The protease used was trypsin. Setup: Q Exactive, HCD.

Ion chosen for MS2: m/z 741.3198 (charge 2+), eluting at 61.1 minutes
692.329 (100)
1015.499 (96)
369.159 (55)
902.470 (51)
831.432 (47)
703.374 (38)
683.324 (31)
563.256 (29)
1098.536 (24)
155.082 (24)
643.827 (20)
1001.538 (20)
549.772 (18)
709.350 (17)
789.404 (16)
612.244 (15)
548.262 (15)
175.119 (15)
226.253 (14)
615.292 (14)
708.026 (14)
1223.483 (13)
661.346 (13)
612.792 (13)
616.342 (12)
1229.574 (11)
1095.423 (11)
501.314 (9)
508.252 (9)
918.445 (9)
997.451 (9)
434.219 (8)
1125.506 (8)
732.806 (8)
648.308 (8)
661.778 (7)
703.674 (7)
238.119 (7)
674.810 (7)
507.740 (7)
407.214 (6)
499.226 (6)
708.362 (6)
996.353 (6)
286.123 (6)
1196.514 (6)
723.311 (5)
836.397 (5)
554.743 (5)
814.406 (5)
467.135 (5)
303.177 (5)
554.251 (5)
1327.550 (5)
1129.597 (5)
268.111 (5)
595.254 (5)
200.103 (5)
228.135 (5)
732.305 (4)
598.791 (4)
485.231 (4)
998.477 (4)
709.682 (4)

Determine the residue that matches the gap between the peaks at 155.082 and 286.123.
Gap: 131.041 | Match: methionine (M) | Residue mass: 131.040

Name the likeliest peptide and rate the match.
GPMT[Phospho]PEQLNMQR
Reliability: almost certain, 99%

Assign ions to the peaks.
155.082 is b2, 175.119 is y1, 228.135 is internal LN, 268.111 is b3-H2O, 286.123 is b3, 303.177 is y2, 369.159 is b4-H3PO4, 434.219 is y3, 467.135 is b4, 508.252 is y8++, 548.262 is y4, 549.772 is y9-H3PO4++, 595.254 is b6-H3PO4, 615.292 is y10-H3PO4++, 661.346 is y5, 692.329 is precursor-H3PO4++, 723.311 is b7-H3PO4, 732.305 is precursor-H2O++, 732.806 is precursor-NH3++, 789.404 is y6, 836.397 is b8-H3PO4, 918.445 is y7, 998.477 is y8-NH3, 1015.499 is y8, 1098.536 is y9-H3PO4, 1196.514 is y9, 1229.574 is y10-H3PO4, 1327.550 is y10